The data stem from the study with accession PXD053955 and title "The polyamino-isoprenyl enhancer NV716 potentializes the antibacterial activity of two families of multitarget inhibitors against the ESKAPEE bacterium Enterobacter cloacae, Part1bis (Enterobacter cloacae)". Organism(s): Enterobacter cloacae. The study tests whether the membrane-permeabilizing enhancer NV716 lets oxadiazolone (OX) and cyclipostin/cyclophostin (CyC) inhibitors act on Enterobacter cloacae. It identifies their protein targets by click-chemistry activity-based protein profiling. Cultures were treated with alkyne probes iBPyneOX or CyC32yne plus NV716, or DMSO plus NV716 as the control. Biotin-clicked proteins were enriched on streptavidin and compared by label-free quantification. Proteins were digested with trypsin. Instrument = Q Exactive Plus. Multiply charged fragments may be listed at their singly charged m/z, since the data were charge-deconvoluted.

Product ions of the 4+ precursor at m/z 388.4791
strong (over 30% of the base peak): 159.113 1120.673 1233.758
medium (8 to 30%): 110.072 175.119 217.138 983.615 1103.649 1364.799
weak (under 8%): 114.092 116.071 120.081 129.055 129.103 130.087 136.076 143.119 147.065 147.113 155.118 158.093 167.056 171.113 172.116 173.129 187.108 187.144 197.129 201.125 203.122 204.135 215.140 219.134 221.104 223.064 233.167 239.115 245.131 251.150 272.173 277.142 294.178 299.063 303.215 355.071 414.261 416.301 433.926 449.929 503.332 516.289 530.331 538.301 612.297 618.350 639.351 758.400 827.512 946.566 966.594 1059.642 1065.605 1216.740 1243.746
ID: SVMLHRPNLSLKR (near certain, 99%)
Modifications: none
Mass error: -0.1 ppm
Backbone bonds with an ion: 9 of 12
Observed mass: 1549.887 Da
Order not shown by the fragments: S1-V2, P7-L9
Assignments: y9 = 1120.673; y10 = 1233.758; a2 = 159.113; y11 = 1364.799; y1 = 175.119; internal-ML-CO = 217.138; y8 = 983.615; y9-NH3 = 1103.649; imm. H = 110.072; y7 = 827.512; b2 = 187.108; y4 = 503.332; y10-NH3 = 1216.740; y3 = 416.301; internal-ML = 245.131; y8-NH3 = 966.594; y2 = 303.215; internal-LH = 251.150; y1-NH3 = 158.093; y7^2+ = 414.261; internal-LS-CO = 173.129; internal-LS = 201.125